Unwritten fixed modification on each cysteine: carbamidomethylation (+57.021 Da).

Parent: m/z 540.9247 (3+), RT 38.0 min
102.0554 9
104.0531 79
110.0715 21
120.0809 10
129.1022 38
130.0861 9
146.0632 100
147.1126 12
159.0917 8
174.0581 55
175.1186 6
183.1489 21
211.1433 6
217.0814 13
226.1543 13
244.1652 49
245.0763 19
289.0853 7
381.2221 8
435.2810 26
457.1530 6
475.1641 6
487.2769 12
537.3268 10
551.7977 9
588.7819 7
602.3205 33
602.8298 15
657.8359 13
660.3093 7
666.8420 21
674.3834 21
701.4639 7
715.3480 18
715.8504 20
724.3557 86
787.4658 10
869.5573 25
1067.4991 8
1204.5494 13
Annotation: y1 at 147.11, y2 at 244.17, y3 at 381.22, y4 at 537.33, y5 at 674.38, y6 at 787.47, y7^2 at 487.28, y8^2 at 551.80, y9^2 at 602.32, y10^2 at 666.84, y11^2 at 724.36, b1 at 174.06, b2 at 289.09, y1-18 at 129.10, y1-17 at 130.09, y2-18 at 226.15, y10-18^2 at 657.84, y11-18^2 at 715.35, a1 at 146.06, int DE-28 at 217.08, int DE at 245.08, int DETE at 475.16, imm E at 102.06, imm M at 104.05, imm H at 110.07, imm W at 159.09, y11-18^2 13C at 715.85
Candidates:
#1 [+42.0106]-MDETEWIHRHPK (99%)
Calculated mass: 1619.7515 Da
Precursor mass error: +0.5 ppm
Intensity explained: 82%
From protein: Fascin-3 (FSCN3, Q9NQT6)
Protein positions: 1-12

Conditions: The biological source of the sample is Homo sapiens. Sample details: material: ejaculated spermatozoa. Digestion: trypsin. Note that fragmentation was by HCD.